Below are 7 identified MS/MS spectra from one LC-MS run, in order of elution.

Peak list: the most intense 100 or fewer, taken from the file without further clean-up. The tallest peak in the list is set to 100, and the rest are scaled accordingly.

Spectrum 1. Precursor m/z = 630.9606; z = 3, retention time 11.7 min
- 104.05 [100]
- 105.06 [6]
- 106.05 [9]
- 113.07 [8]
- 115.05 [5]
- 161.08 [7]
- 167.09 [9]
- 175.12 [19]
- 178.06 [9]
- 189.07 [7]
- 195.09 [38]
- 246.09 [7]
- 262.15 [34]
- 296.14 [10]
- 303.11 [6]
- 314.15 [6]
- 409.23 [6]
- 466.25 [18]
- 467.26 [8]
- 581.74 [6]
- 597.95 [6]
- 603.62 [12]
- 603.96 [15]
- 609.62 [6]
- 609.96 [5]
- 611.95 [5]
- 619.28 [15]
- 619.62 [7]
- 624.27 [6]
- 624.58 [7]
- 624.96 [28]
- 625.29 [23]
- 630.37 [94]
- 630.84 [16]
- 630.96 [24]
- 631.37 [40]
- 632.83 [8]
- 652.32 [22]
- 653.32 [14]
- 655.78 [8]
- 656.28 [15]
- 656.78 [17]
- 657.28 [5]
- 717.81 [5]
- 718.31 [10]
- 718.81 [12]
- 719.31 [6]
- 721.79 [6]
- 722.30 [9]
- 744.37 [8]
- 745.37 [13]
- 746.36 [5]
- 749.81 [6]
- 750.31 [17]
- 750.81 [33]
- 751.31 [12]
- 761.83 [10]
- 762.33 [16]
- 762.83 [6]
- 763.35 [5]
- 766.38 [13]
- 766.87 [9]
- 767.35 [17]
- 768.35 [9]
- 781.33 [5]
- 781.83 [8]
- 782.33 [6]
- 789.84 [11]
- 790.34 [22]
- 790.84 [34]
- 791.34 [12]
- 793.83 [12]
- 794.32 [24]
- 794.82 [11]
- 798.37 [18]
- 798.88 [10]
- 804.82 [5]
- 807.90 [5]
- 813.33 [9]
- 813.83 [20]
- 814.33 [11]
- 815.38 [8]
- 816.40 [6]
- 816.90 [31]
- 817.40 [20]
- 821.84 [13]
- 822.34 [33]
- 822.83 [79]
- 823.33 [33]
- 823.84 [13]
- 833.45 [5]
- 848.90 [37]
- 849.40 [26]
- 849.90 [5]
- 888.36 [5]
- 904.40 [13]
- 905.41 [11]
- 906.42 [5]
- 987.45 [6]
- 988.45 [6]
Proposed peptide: GHTAM(+15.99)SERGDLTLEDSR (prob. 0.90)
Mods: oxidation on M5
Precursor error: +3.3 ppm
Bond coverage: 5 of 16
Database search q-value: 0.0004
Assignments:
immonium M 104.05
b2 195.09
y15^2 848.90
y2 262.15
y15-CH4SO^2 816.90
precursor-H2O^3 624.96
y15^2 M+1 849.40
precursor^3 630.96
precursor-H2O^3 M+1 625.29
y15-CH4SO^2 M+1 817.40
y1 175.12
y14^2 798.37
y14-CH4SO^2 766.38
b3 296.14
y14^2 M+1 798.88
a2 167.09
y14-CH4SO^2 M+1 766.87
immonium M M+1 105.06
precursor-CH4SO^3 609.62
precursor-CH4SO^3 M+1 609.96
y16^3 611.95
y15^2 M+2 849.90
Likely also present: GGMGSGMM(+15.99)QMHDGEGPHR/3 at m/z 629.92, with b2 115.05, b3 246.09, b4 303.11, y3 409.23, y4 466.25, y6 652.32, y7 767.35, y8 904.40

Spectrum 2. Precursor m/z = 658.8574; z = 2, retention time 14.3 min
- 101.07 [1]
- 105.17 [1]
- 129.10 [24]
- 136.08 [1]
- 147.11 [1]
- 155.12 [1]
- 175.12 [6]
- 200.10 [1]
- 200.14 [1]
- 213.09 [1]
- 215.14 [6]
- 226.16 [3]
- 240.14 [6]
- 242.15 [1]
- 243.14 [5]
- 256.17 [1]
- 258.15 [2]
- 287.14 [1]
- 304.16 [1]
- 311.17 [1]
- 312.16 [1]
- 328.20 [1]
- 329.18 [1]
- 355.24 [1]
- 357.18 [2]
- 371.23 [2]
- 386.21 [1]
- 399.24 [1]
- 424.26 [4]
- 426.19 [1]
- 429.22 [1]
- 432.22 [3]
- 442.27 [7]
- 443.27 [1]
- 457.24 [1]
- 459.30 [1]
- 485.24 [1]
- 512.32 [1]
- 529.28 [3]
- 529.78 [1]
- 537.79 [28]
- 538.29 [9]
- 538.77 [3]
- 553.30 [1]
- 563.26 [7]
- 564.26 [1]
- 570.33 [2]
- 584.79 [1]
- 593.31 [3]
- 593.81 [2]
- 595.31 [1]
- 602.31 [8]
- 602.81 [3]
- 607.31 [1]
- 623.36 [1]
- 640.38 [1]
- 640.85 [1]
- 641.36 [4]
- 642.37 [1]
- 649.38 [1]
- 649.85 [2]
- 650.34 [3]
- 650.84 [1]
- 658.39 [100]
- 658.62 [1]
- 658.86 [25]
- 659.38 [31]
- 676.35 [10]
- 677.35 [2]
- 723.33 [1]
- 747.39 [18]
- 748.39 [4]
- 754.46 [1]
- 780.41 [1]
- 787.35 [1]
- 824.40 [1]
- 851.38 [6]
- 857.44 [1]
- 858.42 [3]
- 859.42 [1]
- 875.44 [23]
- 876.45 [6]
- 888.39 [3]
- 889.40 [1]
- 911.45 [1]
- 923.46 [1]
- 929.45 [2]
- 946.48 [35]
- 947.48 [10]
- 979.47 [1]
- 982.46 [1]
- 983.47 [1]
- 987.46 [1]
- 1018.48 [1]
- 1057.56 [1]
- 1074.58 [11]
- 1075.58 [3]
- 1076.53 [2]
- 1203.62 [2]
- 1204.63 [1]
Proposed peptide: IEKAQALMQER (prob. 0.99)
Mods: none
Precursor error: +6.4 ppm
Bond coverage: 10 of 10
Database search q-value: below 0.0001
Assignments:
y8 946.48
y9^2 537.79
precursor^2 658.86
y7 875.44
y6 747.39
y9 1074.58
y8 M+1 947.48
y5 676.35
y9^2 M+1 538.29
y10^2 602.31
b4 442.27
y4 563.26
y7 M+1 876.45
y1 175.12
internal-EK-H2O 240.14
a2 215.14
b2 243.14
b6 641.36
b4-H2O 424.26
y6 M+1 748.39
y9 M+1 1075.58
precursor-NH3^2 650.34
y10-H2O^2 593.31
y10^2 M+1 602.81
y9-NH3^2 529.28
y3 432.22
y7-NH3 858.42
precursor-H2O^2 649.85
b5 570.33
b3 371.23
y10-H2O^2 M+1 593.81
y10 1203.62
internal-EK 258.15
y8-NH3 929.45
y5 M+1 677.35
y2 304.16
internal-EKA 329.18
y2-NH3 287.14
y7-H2O 857.44
y4 M+1 564.26
y9-NH3^2 M+1 529.78
internal-EKA-H2O 311.17
precursor-NH3^2 M+1 650.84
internal-KAQ 328.20
internal-KA 200.14
b4 M+1 443.27
b6-H2O 623.36
internal-KAQA 399.24
internal-EKAQ 457.24
internal-AQ 200.10
y7-NH3 M+1 859.42
y10 M+1 1204.63
immonium Q 101.07
y7-H2O^2 429.22
b5-NH3 553.30

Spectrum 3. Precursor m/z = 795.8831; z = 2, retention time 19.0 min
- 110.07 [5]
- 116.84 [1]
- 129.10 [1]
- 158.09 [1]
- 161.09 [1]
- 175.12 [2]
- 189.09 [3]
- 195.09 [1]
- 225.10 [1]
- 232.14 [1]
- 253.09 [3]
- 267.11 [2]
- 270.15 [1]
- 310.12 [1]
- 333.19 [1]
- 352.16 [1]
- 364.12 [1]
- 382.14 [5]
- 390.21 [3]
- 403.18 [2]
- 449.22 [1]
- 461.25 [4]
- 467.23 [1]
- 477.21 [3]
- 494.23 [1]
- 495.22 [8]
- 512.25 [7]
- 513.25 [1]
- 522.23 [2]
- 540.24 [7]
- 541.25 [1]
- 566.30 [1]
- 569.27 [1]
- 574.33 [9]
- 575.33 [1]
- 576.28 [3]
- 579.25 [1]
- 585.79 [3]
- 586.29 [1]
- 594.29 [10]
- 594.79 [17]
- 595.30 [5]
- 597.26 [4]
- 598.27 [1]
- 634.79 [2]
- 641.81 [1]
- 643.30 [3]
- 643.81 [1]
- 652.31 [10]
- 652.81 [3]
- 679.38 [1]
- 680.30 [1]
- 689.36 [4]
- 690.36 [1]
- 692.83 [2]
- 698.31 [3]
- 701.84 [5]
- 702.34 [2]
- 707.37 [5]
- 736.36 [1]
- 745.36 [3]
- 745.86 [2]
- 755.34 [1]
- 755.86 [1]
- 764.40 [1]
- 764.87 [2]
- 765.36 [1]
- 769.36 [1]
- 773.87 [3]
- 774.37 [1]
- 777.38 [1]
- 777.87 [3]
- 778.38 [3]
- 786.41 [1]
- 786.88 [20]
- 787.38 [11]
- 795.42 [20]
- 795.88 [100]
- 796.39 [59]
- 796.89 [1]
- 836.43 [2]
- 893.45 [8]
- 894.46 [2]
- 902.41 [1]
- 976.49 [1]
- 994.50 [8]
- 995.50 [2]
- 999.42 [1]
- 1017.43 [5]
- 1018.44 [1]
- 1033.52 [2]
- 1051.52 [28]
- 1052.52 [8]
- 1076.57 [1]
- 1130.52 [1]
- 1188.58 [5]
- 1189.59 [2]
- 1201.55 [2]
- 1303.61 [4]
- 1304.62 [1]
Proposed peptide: TSVDHGTGFDIAGTGR (prob. 0.99)
Mods: none
Precursor error: +5.2 ppm
Bond coverage: 15 of 15
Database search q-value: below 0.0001
Assignments:
precursor^2 795.88
precursor^2 M+1 796.39
y11 1051.52
precursor-H2O^2 786.88
y12^2 594.79
precursor-H2O^2 M+1 787.38
y13^2 652.31
y6 574.33
y10 994.50
y9 893.45
y11 M+1 1052.52
b5 540.24
a5 512.25
y12 1188.58
y12^2 M+1 595.30
immonium H 110.07
y14^2 701.84
b10 1017.43
y13 1303.61
b6 597.26
y5 461.25
y7 689.36
y13^2 M+1 652.81
y15^2 745.36
y4 390.21
y12-H2O^2 585.79
internal-DH 253.09
b2 189.09
b7 698.31
y13-H2O^2 643.30
y10 M+1 995.50
y8 836.43
y14^2 M+1 702.34
y12 M+1 1189.59
y9 M+1 894.46
y15^2 M+1 745.86
b12 1201.55
y14-H2O^2 692.83
b5-H2O 522.23
b4 403.18
y11-H2O 1033.52
y1 175.12
y15-H2O^2 736.36
b3-H2O 270.15
b11 1130.52
internal-HG 195.09
y6 M+1 575.33
y13 M+1 1304.62
b10 M+1 1018.44
y2 232.14
internal-DH-CO 225.10
b9 902.41
y13-H2O^2 M+1 643.81
b5 M+1 541.25
y12-H2O^2 M+1 586.29
a5 M+1 513.25
b10-H2O 999.42
precursor^2 M+2 796.89
y7 M+1 690.36
a6 569.27
a2 161.09
b6-H2O 579.25
b8 755.34
b6 M+1 598.27
internal-VDH 352.16
y3 333.19
y10-H2O 976.49
y1-NH3 158.09
internal-DHG 310.12

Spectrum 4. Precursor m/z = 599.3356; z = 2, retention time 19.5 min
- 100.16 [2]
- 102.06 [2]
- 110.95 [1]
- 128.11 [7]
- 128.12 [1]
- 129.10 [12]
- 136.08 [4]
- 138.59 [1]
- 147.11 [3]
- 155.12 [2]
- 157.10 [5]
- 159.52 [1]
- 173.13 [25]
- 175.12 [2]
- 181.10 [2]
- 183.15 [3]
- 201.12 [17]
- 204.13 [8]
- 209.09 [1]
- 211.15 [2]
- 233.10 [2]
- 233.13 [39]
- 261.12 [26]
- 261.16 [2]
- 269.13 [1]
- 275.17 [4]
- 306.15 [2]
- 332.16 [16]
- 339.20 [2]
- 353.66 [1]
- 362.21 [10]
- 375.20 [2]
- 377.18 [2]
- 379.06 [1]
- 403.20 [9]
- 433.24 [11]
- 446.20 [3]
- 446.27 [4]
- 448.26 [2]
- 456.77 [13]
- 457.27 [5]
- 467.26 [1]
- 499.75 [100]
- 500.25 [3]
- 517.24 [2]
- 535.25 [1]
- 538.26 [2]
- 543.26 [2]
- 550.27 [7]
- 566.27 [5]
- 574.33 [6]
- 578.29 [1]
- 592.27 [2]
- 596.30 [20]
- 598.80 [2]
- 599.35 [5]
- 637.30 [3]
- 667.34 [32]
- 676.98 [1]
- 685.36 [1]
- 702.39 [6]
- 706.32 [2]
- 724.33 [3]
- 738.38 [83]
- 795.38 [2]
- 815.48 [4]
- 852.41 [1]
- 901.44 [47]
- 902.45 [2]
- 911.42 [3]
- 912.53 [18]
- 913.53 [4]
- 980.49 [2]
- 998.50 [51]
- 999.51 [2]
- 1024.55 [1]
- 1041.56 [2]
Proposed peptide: GVEPLQQSALR (prob. 0.90)
Mods: none
Precursor error: +4.4 ppm
Bond coverage: 7 of 10
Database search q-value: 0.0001
Assignments:
y8 912.53
y8^2 456.77
a2 129.10
y5 574.33
y6 702.39
y8^2 M+1 457.27
b2 157.10
y4 446.27
y8 M+1 913.53
y7 815.48
y9 1041.56
y1 175.12
immonium E 102.06
y8-NH3^2 448.26
y6-NH3 685.36
y9-NH3 1024.55
Likely also present: VTPYAAYASAGK/2 at m/z 599.81, with y1 147.11, b2 201.12, y2 204.13, y3 275.17, y4 362.21, y5 433.24, y6 596.30, y7 667.34, y8 738.38, y9 901.44, y10 998.50

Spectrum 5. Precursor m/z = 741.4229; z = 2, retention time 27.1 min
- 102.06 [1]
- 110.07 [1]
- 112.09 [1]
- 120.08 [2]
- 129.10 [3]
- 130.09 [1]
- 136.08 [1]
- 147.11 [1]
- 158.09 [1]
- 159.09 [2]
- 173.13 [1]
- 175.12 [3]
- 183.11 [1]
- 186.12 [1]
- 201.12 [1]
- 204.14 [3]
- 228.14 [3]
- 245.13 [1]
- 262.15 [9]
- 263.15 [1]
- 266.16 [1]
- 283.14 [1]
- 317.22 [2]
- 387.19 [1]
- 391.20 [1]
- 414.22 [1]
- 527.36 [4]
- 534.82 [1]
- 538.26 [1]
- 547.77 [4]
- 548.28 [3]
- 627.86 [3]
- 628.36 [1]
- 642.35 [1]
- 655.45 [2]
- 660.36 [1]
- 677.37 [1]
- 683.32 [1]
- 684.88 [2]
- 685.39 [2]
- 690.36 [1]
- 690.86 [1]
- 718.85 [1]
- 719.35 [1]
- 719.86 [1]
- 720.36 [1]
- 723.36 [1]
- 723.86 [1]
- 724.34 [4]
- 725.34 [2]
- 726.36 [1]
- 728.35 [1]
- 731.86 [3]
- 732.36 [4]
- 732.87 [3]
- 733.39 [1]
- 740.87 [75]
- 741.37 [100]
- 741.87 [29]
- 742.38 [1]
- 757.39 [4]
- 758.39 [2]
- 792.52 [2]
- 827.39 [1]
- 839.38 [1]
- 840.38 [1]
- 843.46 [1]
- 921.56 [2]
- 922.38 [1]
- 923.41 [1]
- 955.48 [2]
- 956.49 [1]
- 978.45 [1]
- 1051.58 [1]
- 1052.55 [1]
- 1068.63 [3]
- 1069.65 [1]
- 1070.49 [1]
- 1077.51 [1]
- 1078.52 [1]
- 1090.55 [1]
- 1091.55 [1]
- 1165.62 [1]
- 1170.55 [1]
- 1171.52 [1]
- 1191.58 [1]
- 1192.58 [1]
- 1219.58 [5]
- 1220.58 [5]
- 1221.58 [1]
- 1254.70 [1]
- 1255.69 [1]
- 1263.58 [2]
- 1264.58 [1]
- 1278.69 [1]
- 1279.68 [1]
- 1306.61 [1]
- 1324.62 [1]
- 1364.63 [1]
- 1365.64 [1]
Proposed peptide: LNWFEHKPLLGK (prob. 0.99)
Mods: none
Precursor error: +8.2 ppm
Bond coverage: 11 of 11
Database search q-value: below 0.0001
Assignments:
y5 527.36
y10^2 627.86
y1-H2O 129.10
y2 204.14
b2 228.14
y9 1068.63
y8 921.56
immonium W 159.09
immonium F 120.08
y7 792.52
y6 655.45
y11^2 684.88
b7 955.48
y3 317.22
b3 414.22
y10 1254.70
y1 147.11
immonium H 110.07
b10 1278.69
y10^2 M+1 628.36
b9 1165.62
y9^2 534.82
b7 M+1 956.49
y1-NH3 130.09
b6 827.39
immonium E 102.06
b8 1052.55
y2-H2O 186.12
Likely also present: VTGEVRDWFESR/2 at m/z 740.87, with y1 175.12, b2 201.12, y2 262.15, b4 387.19, y3 391.20, y4 538.26, y5 724.34, b7 757.39, y6 839.38, b10 1219.58, b11 1306.61

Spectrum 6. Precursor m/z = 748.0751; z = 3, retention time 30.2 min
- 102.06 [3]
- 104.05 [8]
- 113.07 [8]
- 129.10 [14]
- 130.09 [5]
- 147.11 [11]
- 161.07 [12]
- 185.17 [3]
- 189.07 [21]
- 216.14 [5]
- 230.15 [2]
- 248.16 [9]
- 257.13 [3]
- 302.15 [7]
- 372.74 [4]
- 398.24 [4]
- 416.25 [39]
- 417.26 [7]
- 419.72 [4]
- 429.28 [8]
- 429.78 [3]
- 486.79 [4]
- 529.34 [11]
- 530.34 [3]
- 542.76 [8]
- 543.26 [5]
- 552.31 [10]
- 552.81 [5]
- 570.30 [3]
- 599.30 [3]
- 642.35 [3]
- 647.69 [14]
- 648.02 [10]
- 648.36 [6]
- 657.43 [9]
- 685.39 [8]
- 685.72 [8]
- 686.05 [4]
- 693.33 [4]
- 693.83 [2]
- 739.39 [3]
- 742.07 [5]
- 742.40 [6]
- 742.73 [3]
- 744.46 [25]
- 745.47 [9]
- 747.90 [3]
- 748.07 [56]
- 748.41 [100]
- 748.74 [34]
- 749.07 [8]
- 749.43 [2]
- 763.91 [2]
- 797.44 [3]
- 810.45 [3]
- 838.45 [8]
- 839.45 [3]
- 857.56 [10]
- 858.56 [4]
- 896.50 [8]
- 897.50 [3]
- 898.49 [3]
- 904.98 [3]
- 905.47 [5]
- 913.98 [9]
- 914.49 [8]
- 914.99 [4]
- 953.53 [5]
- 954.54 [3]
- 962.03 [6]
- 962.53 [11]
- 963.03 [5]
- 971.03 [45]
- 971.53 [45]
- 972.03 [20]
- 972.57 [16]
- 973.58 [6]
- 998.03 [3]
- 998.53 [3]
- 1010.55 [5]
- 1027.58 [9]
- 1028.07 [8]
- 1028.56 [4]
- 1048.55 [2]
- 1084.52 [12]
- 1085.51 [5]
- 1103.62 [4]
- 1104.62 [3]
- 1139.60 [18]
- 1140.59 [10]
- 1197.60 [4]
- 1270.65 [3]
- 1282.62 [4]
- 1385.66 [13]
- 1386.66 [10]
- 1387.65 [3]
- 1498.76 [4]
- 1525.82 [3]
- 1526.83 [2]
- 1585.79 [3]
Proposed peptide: GMLPLREVGGEMDLSKLPATK (prob. 0.99)
Mods: none
Precursor error: +7.7 ppm
Bond coverage: 15 of 20
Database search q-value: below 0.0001
Assignments:
precursor^3 M+1 748.41
precursor^3 748.07
y18^2 M+1 971.53
y18^2 971.03
y4 416.25
precursor^3 M+2 748.74
y7 744.46
b2 189.07
y18^2 M+2 972.03
b11 1139.60
y9 972.57
y1-H2O 129.10
y18^3 647.69
b13 1385.66
a2 161.07
y5 529.34
y1 147.11
y18-NH3^2 962.53
y10^2 552.31
y18^3 M+1 648.02
b13 M+1 1386.66
b11 M+1 1140.59
y8 857.56
y6 657.43
y2 248.16
y19^2 1027.58
b17^2 913.98
y7 M+1 745.47
y19^2 M+1 1028.07
y8^2 429.28
b8 896.50
y19^3 M+1 685.72
y19^3 685.39
precursor^3 M+3 749.07
immonium M 104.05
b17^2 M+1 914.49
y4 M+1 417.26
b3 302.15
precursor-H2O^3 M+1 742.40
y18-H2O^2 962.03
y18^3 M+2 648.36
precursor-H2O^3 742.07
b17-NH3^2 905.47
b9 953.53
y10^2 M+1 552.81
y18-NH3^2 M+1 963.03
y1-NH3 130.09
internal-SK 216.14
b10 1010.55
y9^2 486.79
y10 1103.62
y7^2 372.74
b14 1498.76
y8 M+1 858.56
b17^2 M+2 914.99
b13^2 693.33
y19^3 M+2 686.05
y4-H2O 398.24
b7 797.44
b15 1585.79
b17-H2O^2 904.98
y8^2 M+1 429.78
b19^2 M+1 998.53
b11^2 570.30
b8 M+1 897.50
y10 M+1 1104.62
y5 M+1 530.34
precursor-H2O^3 M+2 742.73
immonium E 102.06
b19^2 998.03
b12 1270.65
y2-H2O 230.15
b20^2 1048.55
b13^2 M+1 693.83

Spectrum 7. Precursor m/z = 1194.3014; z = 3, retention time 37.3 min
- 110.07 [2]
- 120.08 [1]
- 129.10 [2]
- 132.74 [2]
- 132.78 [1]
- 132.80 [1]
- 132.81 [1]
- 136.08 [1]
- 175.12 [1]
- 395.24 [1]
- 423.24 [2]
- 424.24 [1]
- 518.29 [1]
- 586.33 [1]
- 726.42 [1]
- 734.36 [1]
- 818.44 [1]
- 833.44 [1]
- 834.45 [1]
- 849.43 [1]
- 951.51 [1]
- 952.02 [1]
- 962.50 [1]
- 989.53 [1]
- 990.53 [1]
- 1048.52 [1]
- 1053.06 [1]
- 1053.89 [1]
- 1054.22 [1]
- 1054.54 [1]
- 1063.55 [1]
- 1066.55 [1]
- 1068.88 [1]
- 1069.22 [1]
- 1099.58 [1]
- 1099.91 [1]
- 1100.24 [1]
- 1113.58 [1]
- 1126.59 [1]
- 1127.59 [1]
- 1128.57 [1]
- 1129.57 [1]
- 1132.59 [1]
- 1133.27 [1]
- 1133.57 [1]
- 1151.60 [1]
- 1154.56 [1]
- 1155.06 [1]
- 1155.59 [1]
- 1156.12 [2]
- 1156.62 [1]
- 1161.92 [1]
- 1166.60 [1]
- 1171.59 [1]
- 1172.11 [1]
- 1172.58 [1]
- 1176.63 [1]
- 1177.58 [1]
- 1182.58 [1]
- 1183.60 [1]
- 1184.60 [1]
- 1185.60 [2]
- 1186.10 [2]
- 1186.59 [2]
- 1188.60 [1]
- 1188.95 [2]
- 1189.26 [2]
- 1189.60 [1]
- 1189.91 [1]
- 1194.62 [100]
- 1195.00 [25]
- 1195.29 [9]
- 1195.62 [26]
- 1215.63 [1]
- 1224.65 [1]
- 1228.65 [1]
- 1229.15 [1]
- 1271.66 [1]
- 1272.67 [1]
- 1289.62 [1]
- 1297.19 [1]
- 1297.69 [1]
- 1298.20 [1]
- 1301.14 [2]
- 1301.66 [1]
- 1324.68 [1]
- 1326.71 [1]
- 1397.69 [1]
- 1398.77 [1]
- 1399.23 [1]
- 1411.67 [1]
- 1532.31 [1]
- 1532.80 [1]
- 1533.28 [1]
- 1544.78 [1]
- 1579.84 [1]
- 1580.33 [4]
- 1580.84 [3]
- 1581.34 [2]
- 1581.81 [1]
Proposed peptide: SVVHPGMLLAEHPSPAKGDLFASIHGVVTDITER (prob. 0.90)
Mods: none
Precursor error: +8.8 ppm
Bond coverage: 13 of 33
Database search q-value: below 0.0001
Assignments:
b31-NH3^2 1580.33
b31-NH3^2 M+1 1580.84
immonium H 110.07
b4 423.24
b31-NH3^2 M+2 1581.34
precursor-NH3^3 1188.60
y10 1126.59
y22^2 1155.59
y1 175.12
a4 395.24
b23^2 1171.59
y10 M+1 1127.59
b12 1271.66
y4 518.29
y20-H2O^2 1054.54
y9 989.53
y6 734.36
y7 833.44
immonium F 120.08
y20^2 1063.55
y30^2 1579.84
y12 1326.71
b30^2 1532.31
y23-NH3^2 1215.63
y14 1544.78
b19^2 962.50

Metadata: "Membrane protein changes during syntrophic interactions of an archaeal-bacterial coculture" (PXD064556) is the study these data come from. Species in the dataset: Nitratidesulfovibrio vulgaris str. Hildenborough and Methanococcus maripaludis S2. Experimental condition: material: whole cells; medium: CCMA medium, anaerobic, 37 °C; time: stationary phase. Digestion of the proteins employed trypsin. Mass spectrometer Orbitrap Exploris 480, fragmentation HCD.